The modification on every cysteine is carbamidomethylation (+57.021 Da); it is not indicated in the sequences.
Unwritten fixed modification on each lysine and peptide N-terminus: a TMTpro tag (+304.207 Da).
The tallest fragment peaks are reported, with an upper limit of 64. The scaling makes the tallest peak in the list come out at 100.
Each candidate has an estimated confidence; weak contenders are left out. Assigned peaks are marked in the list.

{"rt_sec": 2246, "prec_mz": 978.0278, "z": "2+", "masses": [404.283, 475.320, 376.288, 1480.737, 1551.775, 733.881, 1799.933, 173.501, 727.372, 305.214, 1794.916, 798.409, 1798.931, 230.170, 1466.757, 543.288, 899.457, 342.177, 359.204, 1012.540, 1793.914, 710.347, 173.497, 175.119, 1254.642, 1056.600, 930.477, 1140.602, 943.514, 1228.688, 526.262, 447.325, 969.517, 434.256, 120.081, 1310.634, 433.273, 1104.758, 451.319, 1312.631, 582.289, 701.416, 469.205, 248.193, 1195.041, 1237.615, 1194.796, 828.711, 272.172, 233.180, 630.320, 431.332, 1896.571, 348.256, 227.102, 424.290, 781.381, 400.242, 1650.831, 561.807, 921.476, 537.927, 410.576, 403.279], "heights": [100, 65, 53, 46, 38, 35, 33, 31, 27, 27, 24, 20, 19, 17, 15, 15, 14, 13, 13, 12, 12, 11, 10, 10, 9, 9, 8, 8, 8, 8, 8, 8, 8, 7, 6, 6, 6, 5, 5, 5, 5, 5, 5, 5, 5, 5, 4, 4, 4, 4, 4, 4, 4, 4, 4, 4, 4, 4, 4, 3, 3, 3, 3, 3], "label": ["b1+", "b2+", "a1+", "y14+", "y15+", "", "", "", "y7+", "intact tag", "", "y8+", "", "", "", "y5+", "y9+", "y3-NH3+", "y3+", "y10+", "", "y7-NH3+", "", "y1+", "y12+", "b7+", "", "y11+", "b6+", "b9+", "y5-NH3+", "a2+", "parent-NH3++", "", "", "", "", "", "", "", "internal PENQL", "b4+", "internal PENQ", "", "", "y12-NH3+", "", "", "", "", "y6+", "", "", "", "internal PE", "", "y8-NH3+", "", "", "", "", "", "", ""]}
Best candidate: VAPENQLTAPSPSPSR, confident, 99%
Chemical formula: C78[13C]7H140N22[15N]2O28
Error: -1.7 ppm
Share of listed intensity explained: 64%
Bonds covered: 12 of 15
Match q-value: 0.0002
Residues the ladder does not order: P3-E4, P12-S13, P14-S15

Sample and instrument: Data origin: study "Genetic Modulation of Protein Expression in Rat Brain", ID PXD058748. Taxon: Rattus norvegicus. Recorded for this sample: material: whole brain. The enzyme used for digestion was trypsin. The instrument in this experiment was Orbitrap Fusion; ions were fragmented by HCD.